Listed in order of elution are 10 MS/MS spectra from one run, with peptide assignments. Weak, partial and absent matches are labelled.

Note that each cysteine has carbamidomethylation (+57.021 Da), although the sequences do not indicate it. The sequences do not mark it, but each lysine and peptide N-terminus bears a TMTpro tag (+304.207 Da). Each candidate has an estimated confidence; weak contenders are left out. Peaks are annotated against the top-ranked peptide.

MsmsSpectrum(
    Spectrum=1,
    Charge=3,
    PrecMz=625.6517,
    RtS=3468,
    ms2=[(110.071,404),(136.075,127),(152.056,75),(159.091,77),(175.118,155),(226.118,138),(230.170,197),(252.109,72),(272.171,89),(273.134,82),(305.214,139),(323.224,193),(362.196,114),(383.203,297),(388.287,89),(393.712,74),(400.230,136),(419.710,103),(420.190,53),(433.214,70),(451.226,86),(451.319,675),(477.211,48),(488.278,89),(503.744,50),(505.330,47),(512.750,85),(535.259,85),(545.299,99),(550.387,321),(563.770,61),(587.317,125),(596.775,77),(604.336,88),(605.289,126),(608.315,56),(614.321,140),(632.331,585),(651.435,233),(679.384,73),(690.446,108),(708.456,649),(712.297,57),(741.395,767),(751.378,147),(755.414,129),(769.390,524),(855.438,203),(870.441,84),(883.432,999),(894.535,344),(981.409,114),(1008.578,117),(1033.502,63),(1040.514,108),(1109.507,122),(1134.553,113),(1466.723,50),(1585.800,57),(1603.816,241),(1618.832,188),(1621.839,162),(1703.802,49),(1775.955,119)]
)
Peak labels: y1+ (451.319); y2+ (550.387); y3+ (651.435); y4+ (708.456); y5+ (894.535); y6+ (1008.578); b7+ (981.409); y4-H2O+ (690.446); b3-H3PO4+ (488.278); b4-H3PO4+ (545.299); b5-H3PO4+ (632.331); b5-H2O+ (712.297); b6-H3PO4+ (769.390); b7-H3PO4+ (883.432); b8-H3PO4++ (535.259); b9-H3PO4++ (563.770); int(HN) (252.109); H immonium (110.071); W immonium (159.091); tag ion (305.214)
Proposed peptides:
1. GGS[+79.9663]GSHNWGTVK	highly likely
2. GGSGS[+79.9663]HNWGTVK	less likely
Positional isomers that this scan does not fully resolve.

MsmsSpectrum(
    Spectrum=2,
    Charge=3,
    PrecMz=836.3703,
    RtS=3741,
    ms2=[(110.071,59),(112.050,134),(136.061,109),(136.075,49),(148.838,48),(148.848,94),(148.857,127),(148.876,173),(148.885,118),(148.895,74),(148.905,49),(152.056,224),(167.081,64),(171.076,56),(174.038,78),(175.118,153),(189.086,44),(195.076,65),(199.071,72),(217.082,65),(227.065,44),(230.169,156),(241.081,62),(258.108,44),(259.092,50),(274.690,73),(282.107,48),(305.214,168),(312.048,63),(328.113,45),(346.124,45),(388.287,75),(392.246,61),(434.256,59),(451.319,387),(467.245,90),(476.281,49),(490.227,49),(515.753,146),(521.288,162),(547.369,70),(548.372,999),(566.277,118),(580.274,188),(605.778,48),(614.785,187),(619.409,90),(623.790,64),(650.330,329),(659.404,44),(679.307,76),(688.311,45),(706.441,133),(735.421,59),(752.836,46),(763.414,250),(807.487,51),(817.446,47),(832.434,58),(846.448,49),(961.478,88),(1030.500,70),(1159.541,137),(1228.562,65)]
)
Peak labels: y1+ (451.319); y2+ (548.372); y2++ (274.690); y3+ (619.409); y4+ (706.441); y5+ (807.487); b1+ (392.246); b2+ (521.288); b3+ (650.330); b4+ (763.414); b5-H3PO4+ (832.434); b6-H3PO4+ (961.478); a4+ (735.421); int(ESE-H2O) (328.113); int(ESE) (346.124); tag ion (305.214)
Proposed peptides:
1. SEEIS[+79.9663]ES[+79.9663]ESEETSAPK	about even
2. SEEIS[+79.9663]ESES[+79.9663]EETSAPK	less likely
3. SEEISES[+79.9663]ES[+79.9663]EETSAPK	less likely
Positional isomers that this scan does not fully resolve.

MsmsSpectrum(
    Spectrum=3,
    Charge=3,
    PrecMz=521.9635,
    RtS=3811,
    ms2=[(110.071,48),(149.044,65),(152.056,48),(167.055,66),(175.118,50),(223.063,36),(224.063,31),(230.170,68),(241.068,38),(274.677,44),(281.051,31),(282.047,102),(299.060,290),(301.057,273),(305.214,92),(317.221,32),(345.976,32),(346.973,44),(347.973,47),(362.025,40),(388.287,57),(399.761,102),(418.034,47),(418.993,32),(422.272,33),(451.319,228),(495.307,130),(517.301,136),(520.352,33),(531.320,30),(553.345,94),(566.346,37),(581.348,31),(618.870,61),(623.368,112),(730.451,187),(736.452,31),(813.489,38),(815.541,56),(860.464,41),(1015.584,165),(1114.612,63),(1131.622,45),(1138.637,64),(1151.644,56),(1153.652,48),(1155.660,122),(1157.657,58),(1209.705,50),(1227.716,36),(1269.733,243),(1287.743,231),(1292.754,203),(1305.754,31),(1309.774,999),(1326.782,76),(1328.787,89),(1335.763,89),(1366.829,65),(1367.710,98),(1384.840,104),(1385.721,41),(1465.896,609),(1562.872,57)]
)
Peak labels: y1+ (451.319); y2+ (566.346); y3+ (623.368); y4+ (736.452); b2++ (274.677); b2-NH3+ (531.320); b4-H3PO4+ (730.451); b5-H3PO4++ (422.272); b7-H3PO4+ (1015.584); a2+ (520.352); tag ion (305.214)
Proposed peptides:
1. RSLS[+79.9663]LGDK	highly likely

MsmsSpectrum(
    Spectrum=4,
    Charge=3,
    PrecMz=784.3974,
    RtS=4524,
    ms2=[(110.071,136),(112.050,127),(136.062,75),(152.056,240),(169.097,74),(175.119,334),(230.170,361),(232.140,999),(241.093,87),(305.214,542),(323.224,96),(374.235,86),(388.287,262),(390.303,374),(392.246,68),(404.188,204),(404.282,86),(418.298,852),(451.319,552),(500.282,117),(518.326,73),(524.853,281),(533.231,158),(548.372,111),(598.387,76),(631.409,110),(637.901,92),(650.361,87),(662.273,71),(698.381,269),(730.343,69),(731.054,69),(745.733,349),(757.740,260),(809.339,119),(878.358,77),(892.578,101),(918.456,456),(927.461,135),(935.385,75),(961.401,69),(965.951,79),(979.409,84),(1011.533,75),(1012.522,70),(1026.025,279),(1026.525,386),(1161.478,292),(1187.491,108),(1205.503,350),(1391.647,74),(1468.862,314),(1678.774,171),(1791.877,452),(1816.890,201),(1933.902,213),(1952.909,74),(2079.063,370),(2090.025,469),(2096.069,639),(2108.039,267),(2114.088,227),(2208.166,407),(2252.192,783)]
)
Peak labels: y1+ (175.119); y2+ (232.140); y4+ (404.188); y5+ (533.231); y6+ (662.273); y7+ (809.339); b1+ (418.298); b4++ (524.853); b6++ (637.901); y8-H3PO4+ (878.358); y9-H3PO4+ (979.409); y11-H3PO4+ (1205.503); y14-H3PO4++ (918.456); b3-H2O+ (598.387); b13-H3PO4++ (1011.533); a1+ (390.303); int(PTK) (631.409); tag ion (305.214)
Proposed peptides:
1. LPTKPETS[+79.9663]FEEGDGR	highly likely
2. LPTKPET[+79.9663]SFEEGDGR	less likely
Positional isomers that this scan does not fully resolve.

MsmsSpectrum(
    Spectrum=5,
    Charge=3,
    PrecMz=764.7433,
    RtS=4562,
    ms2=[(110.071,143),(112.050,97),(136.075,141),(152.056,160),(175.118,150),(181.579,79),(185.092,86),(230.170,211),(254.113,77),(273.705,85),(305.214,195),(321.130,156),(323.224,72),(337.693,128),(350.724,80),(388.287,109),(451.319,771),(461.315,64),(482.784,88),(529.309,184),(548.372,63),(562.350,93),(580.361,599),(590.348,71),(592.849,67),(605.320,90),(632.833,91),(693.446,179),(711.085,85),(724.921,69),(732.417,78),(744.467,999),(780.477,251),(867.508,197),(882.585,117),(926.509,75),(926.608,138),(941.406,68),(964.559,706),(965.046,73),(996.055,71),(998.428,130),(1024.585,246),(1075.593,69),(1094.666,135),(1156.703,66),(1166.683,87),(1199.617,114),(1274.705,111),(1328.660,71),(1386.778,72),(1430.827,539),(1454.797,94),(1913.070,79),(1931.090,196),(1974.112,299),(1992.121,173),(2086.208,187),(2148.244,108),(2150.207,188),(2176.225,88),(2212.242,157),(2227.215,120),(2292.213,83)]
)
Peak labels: y1+ (451.319); y2+ (580.361); y3+ (693.446); y4+ (780.477); y5+ (867.508); y6+ (964.559); y6++ (482.784); b1+ (461.315); b7+ (1199.617); b8+ (1328.660); y2-H2O+ (562.350); y7-H2O+ (1075.593); y10-CH4SO+ (1386.778); b4-H3PO4+ (744.467); precursor+ (2292.213); tag ion (305.214)
Proposed peptides:
1. RITS[+79.9663]PLM[+15.9949]EPSSIEK	highly likely
2. RIT[+79.9663]SPLM[+15.9949]EPSSIEK	less likely
Positional isomers that this scan does not fully resolve.

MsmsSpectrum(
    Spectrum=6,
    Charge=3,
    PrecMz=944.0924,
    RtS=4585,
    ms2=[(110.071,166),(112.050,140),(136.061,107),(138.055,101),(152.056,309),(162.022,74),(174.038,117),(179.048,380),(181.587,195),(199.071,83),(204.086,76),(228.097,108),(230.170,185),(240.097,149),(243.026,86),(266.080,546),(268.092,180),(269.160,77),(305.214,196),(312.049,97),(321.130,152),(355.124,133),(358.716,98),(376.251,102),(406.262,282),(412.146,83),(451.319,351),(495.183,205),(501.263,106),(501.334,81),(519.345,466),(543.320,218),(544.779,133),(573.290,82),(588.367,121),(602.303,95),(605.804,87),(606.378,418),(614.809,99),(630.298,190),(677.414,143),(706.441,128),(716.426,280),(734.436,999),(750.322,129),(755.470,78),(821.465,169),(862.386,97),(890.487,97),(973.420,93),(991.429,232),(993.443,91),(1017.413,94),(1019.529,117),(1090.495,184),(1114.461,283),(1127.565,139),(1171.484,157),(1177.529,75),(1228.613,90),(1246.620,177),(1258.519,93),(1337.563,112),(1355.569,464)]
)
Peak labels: y1+ (179.048); y2+ (266.080); y9+ (1017.413); y10+ (1114.461); y11+ (1171.484); y12+ (1258.519); y13+ (1355.569); b1+ (406.262); b2+ (519.345); b3+ (606.378); b4+ (734.436); b5+ (821.465); y13-H2O+ (1337.563); b2-H2O+ (501.334); b3-H2O+ (588.367); b4-H2O+ (716.426); b6-H3PO4+ (890.487); b7-H3PO4+ (1019.529); a4+ (706.441); H immonium (110.071); tag ion (305.214)
Proposed peptides:
1. TLSQSS[+79.9663]ESGTLPSGPPGHTMEVSC	more likely than not
2. TLSQSSES[+79.9663]GTLPSGPPGHTMEVSC	less likely
Positional isomers that this scan does not fully resolve.

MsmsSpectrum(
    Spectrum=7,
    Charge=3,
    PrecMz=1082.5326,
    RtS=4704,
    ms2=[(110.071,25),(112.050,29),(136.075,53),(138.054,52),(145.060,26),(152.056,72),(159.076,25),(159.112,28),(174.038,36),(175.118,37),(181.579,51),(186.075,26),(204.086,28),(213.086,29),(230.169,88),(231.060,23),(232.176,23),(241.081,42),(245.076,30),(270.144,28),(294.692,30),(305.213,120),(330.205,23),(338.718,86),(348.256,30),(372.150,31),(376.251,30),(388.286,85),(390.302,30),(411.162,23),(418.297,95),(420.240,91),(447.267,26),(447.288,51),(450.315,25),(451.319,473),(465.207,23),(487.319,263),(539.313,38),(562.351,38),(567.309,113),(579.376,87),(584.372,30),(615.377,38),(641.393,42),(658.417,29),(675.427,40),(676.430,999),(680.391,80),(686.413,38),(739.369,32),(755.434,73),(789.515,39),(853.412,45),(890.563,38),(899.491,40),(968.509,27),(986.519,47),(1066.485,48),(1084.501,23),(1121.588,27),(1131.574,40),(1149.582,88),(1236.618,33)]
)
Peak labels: y1+ (451.319); y2+ (579.376); y3+ (676.430); y3++ (338.718); y4+ (789.515); y5+ (890.563); b1+ (418.297); b4+ (739.369); b5+ (853.412); b8+ (1084.501); y2-NH3+ (562.351); y3-H2O+ (658.417); y3-NH3++ (330.205); b2-H3PO4+ (487.319); b3-H3PO4+ (584.372); b4-H3PO4+ (641.393); b5-H3PO4+ (755.434); b7-H3PO4+ (899.491); b8-H3PO4+ (986.519); b8-H2O+ (1066.485); b9-H3PO4+ (1149.582); b10-H3PO4+ (1236.618); a1+ (390.302); int(SG) (145.060); int(SA) (159.076); Y immonium (136.075); tag ion (305.213)
Proposed peptides:
1. LS[+79.9663]PGNSGSYSSGGSSASASGSSVTIPQK	almost certain

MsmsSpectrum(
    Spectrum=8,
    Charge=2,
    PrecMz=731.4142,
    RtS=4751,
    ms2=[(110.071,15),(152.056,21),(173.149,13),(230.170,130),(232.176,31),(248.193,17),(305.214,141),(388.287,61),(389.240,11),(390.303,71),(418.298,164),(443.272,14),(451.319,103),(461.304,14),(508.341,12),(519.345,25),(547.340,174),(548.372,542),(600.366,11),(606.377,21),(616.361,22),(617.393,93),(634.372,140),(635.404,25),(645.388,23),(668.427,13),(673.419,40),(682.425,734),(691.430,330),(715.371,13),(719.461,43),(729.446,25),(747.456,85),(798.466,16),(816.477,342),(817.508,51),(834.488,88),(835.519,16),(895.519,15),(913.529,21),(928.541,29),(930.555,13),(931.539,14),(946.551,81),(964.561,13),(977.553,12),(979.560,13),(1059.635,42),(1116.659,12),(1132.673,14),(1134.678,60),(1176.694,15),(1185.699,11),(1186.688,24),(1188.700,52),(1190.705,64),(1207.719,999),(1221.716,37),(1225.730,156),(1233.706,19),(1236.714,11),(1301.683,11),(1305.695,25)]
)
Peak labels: y1+ (451.319); y2+ (548.372); y3+ (715.371); b1+ (418.298); b2+ (547.340); b3+ (634.372); b4+ (747.456); y3-H3PO4+ (617.393); y5-H3PO4+ (817.508); y6-H3PO4+ (946.551); b3-H2O+ (616.361); b4-H2O+ (729.446); b5-H3PO4+ (816.477); b6-H3PO4+ (913.529); a1+ (390.303); a2+ (519.345); a3+ (606.377); a4+ (719.461); precursor-H3PO4++ (682.425); tag ion (305.214)
Proposed peptides:
1. LESLS[+79.9663]PK	almost certain

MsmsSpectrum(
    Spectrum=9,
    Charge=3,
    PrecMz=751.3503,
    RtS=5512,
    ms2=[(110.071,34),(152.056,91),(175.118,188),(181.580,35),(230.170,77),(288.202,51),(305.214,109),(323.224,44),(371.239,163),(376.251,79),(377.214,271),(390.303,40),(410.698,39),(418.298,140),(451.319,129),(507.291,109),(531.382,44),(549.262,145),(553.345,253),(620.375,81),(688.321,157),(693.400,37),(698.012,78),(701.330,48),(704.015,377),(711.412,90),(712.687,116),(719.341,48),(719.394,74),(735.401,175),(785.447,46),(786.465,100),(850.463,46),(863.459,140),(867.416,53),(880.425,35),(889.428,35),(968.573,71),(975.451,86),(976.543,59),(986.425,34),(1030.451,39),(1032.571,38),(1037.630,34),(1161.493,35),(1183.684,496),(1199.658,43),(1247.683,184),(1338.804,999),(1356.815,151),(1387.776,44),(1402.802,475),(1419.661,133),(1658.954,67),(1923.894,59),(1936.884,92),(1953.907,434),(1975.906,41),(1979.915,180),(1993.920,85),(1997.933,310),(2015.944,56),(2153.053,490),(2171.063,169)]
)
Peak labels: y1+ (175.118); y3+ (377.214); y5+ (549.262); y7++ (410.698); b1+ (376.251); b2+ (507.291); b3+ (620.375); b4+ (735.401); b5+ (863.459); b6+ (976.543); y13-H3PO4+ (1419.661); b16-H2O++ (1030.451); tag ion (305.214)
Proposed peptides:
1. AMLDQLMGTS[+79.9663]RDGDTTR	more likely than not
2. AMLDQLMGT[+79.9663]SRDGDTTR	less likely
Positional isomers that this scan does not fully resolve.

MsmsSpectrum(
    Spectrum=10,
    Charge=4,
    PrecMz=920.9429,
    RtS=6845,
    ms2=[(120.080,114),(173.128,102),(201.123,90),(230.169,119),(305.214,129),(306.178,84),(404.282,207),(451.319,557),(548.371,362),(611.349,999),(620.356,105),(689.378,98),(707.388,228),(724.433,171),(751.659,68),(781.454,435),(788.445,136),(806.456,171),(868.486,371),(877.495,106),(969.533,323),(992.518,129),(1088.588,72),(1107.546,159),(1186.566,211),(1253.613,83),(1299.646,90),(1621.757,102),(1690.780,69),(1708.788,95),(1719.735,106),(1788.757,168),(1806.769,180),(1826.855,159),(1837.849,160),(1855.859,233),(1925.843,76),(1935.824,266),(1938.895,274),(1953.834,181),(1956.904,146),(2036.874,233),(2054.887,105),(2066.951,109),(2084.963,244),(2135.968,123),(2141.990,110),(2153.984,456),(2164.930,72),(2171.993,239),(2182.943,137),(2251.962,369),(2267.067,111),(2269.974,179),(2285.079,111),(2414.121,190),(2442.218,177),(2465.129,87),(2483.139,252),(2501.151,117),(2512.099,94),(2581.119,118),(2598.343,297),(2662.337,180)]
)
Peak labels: y1+ (451.319); y2+ (611.349); y2++ (306.178); y3+ (724.433); y4+ (781.454); y5+ (868.486); y6+ (969.533); b1+ (404.282); b3+ (620.356); b4+ (707.388); b5+ (806.456); b6+ (877.495); b7+ (992.518); b8+ (1107.546); b13+ (1719.735); b14+ (1806.769); b15+ (1953.834); b16+ (2054.887); b17+ (2182.943); b18+ (2269.974); b20+ (2512.099); b4-H2O+ (689.378); b5-H2O+ (788.445); b13-H3PO4+ (1621.757); b14-H3PO4+ (1708.788); b14-H2O+ (1788.757); b15-H3PO4+ (1855.859); b15-H2O+ (1935.824); b16-H3PO4+ (1956.904); b16-H2O+ (2036.874); b17-H3PO4+ (2084.963); b17-H2O+ (2164.930); b18-H3PO4+ (2171.993); b18-H2O+ (2251.962); b19-H3PO4+ (2285.079); b20-H3PO4+ (2414.121); b21-H3PO4+ (2501.151); b21-H2O+ (2581.119); a15+ (1925.843); int(SL-CO) (173.128); int(SL) (201.123); F immonium (120.080); tag ion (305.214)
Proposed peptides:
1. VSESVADDSSS[+79.9663]RDSFTQSLESLTSGLCK	less likely
2. VSESVADDSS[+79.9663]SRDSFTQSLESLTSGLCK	less likely
3. VSESVADDS[+79.9663]SSRDSFTQSLESLTSGLCK	less likely
Positional isomers that this scan does not fully resolve.

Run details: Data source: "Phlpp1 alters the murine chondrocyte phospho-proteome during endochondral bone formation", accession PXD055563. Sample species: Mus musculus. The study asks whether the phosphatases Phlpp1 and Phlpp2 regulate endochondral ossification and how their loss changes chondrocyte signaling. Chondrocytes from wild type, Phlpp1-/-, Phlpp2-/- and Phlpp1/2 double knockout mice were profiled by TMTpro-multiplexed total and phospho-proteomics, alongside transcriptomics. Experimental condition: material: chondrocytes; extract: phosphopeptide enriched (Fe-NTA); fraction: 01. The peptides result from digestion with trypsin. Data acquired on Orbitrap Fusion Lumos.